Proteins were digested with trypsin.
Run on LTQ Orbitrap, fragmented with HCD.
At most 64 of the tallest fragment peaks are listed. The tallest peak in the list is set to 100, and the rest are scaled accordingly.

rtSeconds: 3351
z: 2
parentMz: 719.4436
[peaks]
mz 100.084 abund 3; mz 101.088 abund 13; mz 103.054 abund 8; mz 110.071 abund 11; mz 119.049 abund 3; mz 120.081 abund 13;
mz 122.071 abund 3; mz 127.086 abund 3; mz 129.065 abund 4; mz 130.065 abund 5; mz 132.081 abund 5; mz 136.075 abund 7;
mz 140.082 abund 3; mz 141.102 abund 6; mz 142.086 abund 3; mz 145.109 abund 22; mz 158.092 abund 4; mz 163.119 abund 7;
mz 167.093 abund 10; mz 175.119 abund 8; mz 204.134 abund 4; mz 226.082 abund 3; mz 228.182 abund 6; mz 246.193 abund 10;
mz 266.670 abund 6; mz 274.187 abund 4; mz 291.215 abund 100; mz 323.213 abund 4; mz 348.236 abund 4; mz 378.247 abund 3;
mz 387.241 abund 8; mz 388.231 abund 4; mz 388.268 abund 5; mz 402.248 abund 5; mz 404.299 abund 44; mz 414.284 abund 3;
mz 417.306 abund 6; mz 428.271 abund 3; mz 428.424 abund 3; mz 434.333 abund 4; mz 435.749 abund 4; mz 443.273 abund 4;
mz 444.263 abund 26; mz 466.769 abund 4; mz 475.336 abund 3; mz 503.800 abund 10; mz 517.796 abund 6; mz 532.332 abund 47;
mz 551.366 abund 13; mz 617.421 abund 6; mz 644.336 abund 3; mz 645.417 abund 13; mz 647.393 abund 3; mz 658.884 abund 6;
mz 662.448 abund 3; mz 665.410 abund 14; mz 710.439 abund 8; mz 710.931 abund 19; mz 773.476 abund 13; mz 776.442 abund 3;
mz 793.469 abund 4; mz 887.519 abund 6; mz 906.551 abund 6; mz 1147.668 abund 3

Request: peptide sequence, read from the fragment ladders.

The neutral mass calculated from the precursor m/z 719.4436 and charge 2+ is 1436.873 Da.

y-ion ladder, read starting at the C-terminus, from H2O plus a proton (19.018):
y1 291.215: +272.197 = K(+144.10)
y2 404.299: +113.084 = L/I
y3 551.366: +147.067 = F
y4 665.410: +114.044 = N
y5 793.469: +128.059 = Q
y6 906.551: +113.082 = L/I
Last y ion to MH+: 531.33 = perhaps D + K(+144.10), after taking off the terminal +144.10 (order unknown)

Series: b; read from: N-terminus; start: a proton (1.007):
b1 417.306: +416.299 = K(+144.10) with the terminal +144.10
b2 532.332: +115.026 = D
b3 645.417: +113.085 = L/I
b4 773.476: +128.059 = Q
b5 887.519: +114.043 = N
b7 1147.668: +260.149 = perhaps F + L/I (order unknown)
Last b ion to whole peptide (MH+, less water): 272.20 = K(+144.10)

The matched peptide reads (itraq4)-K(itraq4)DLQNFLK(itraq4) and has a calculated mass of 1436.872 Da. The mass differences alone cannot distinguish L from I.

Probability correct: 0.99
Annotation:
291.215 → y1+
404.299 → y2+
551.366 → y3+
665.410 → y4+
793.469 → y5+
906.551 → y6+
417.306 → b1+
532.332 → b2+
645.417 → b3+
773.476 → b4+
387.241 → b4++
887.519 → b5+
444.263 → b5++
517.796 → b6++
1147.668 → b7+
274.187 → y1-NH3+
776.442 → y5-NH3+
435.749 → b5-NH3++
617.421 → a3+
710.439 → precursor-H2O++
710.931 → precursor-NH3++
120.081 → Imm-F
145.109 → tag ion